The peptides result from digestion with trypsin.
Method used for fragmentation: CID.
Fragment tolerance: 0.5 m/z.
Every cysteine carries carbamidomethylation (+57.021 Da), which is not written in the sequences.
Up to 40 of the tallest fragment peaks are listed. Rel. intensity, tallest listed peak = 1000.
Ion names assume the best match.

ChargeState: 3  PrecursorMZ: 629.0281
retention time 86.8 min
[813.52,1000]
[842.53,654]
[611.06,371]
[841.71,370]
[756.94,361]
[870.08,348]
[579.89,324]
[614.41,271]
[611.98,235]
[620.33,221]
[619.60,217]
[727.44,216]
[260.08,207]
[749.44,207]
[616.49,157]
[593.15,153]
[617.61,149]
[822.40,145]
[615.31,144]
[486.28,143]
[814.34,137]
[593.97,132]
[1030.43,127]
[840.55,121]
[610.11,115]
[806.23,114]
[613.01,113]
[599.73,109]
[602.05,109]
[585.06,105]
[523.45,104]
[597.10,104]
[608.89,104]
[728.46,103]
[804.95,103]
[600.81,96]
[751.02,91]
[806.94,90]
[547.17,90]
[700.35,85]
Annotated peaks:
- 260.08: y2 +LK
- 486.28: y4 +IL
- 614.41: y5 +Q
- 727.44: y6 +I
- 840.55: y7 +I
- 822.40: y14^2
- 523.45: b9^2
- 579.89: b10^2 +I
- 700.35: b12^2 +IQ
- 756.94: b13^2 +I
- 813.52: b14^2 +L
- 870.08: b15^2 +L
- 615.31: y5 M+1
- 728.46: y6 M+1
ID: LKDPDAEFEIIQILLK
Chance of being right: 99%
Alternative assignments: none close
Modified residues: none
Chemical formula: C88H145N19O26
Error: +0.9 ppm
Cleavages seen: 8 of 15
Precursor neutral mass: 1884.062 Da